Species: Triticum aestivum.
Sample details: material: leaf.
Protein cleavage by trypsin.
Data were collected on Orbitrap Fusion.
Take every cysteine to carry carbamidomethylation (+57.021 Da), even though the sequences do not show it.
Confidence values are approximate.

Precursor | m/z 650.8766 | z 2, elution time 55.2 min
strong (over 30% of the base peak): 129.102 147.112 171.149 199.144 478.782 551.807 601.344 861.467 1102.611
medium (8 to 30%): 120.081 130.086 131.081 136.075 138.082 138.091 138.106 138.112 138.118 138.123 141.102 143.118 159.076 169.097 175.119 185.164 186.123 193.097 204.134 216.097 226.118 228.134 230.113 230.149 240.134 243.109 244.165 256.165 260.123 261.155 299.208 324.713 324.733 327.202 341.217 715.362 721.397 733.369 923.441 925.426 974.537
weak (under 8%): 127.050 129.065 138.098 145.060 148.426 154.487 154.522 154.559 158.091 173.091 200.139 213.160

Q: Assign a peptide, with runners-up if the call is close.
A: VVGAIKEELTNK
Confidence: near certain, 99%

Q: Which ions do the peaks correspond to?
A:
- 129.102: y1-H2O
- 551.807: y10++
- 171.149: a2
- 1102.611: y10
- 861.467: y7
- 601.344: y11++
- 147.112: y1
- 199.144: b2
- 261.155: y2
- 130.086: y1-NH3
- 256.165: b3
- 733.369: y6
- 327.202: b4
- 341.217: int VGAI
- 715.362: y6-H2O
- 228.134: int VGA
- 299.208: a4
- 216.097: int TN
- 129.065: int GA

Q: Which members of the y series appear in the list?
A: y1, y2, y6, y7, y10 and y11.

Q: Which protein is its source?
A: Phloem sap 13 kDa protein 1 (LOC123182554, A0A3B5ZYU5), residues 107 to 118; number of other genes with the same peptide: 1.

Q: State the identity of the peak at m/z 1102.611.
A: m/z 1102.611: y10, the last 10 residues (GAIKEELTNK), charge 1+.